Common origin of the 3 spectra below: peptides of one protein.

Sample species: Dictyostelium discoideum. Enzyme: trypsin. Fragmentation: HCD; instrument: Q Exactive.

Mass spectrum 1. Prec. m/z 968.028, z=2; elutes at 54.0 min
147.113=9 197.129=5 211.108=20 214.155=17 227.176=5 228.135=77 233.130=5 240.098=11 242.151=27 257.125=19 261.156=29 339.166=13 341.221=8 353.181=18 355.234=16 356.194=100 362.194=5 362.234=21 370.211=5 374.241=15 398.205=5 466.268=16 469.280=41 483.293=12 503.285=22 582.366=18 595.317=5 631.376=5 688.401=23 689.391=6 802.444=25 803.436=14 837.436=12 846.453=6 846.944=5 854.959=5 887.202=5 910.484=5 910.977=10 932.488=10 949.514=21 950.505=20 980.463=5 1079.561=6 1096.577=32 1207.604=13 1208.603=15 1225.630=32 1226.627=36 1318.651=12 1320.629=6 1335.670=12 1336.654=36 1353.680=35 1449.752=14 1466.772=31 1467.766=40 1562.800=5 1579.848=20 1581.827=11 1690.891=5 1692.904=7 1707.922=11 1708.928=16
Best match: VQQLLQEFFNGKELNK
Reliability: very strong, 99%
Fragment assignments: 147.113 y1, 211.108 b2-NH3, 214.155 internal QL-CO, 227.176 internal LL, 228.135 b2, 242.151 internal QL, 257.125 internal QQ, 261.156 y2, 339.166 b3-NH3, 355.234 internal QLL, 356.194 b3, 370.211 internal QQL, 374.241 y3, 469.280 b4, 483.293 internal QQLL, 503.285 y4, 582.366 b5, 631.376 y5, 688.401 y6, 802.444 y7, 932.488 y8-NH3, 949.514 y8, 1079.561 y9-NH3, 1096.577 y9, 1207.604 y10-H2O, 1208.603 y10-NH3, 1225.630 y10, 1226.627 y10 iso1, 1335.670 y11-H2O, 1336.654 y11-NH3, 1353.680 y11, 1449.752 y12-NH3, 1466.772 y12, 1467.766 y12 iso1, 1579.848 y13, 1690.891 y14-NH3, 1707.922 y14, 1708.928 y14 iso1

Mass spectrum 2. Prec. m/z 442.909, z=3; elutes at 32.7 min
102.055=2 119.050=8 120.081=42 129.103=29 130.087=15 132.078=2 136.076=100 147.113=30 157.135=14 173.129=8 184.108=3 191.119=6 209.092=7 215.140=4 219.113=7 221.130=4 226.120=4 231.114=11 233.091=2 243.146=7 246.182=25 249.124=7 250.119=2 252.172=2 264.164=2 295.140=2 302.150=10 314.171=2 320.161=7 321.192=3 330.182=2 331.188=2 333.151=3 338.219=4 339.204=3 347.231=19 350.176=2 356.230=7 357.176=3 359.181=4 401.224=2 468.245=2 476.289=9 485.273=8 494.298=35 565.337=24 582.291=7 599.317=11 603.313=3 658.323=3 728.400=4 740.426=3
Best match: NKLENYAFTVK
Reliability: very strong, 99%
Fragment assignments: 102.055 immonium E, 120.081 immonium F, 129.103 y1-H2O, 130.087 y1-NH3, 136.076 immonium Y, 147.113 y1, 191.119 internal AF-CO, 219.113 internal AF, 221.130 internal FT-CO, 226.120 b2-NH3, 231.114 internal FT-H2O, 243.146 b2, 246.182 y2, 249.124 internal FT, 302.150 internal AFT-H2O, 320.161 internal AFT, 338.219 b3-H2O, 339.204 b3-NH3, 347.231 y3, 356.230 b3, 357.176 internal LEN, 468.245 b4-NH3, 476.289 y4-H2O, 485.273 b4, 494.298 y4, 565.337 y5, 582.291 b5-NH3, 599.317 b5, 728.400 y6

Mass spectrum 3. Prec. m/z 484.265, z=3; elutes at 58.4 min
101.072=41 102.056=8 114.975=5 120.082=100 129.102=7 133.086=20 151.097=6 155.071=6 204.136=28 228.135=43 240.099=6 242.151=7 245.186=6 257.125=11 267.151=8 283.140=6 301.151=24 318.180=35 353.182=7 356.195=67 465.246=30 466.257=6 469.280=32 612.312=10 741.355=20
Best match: VQQLLQEFFNGK
Reliability: very strong, 99%
Fragment assignments: 101.072 immonium Q, 102.056 immonium E, 120.082 immonium F, 129.102 y1-H2O, 204.136 y2, 228.135 b2, 242.151 internal QL, 257.125 internal QQ, 301.151 y3-NH3, 318.180 y3, 356.195 b3, 465.246 y4, 469.280 b4, 612.312 y5, 741.355 y6

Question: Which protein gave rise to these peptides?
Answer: Heat shock cognate 70 kDa protein 1 (hspB, P36415).

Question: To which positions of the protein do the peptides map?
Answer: VQQLLQEFFNGK (344-355), VQQLLQEFFNGKELNK (344-359), NKLENYAFTVK (538-548).

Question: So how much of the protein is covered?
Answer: 27/640 residues (4%).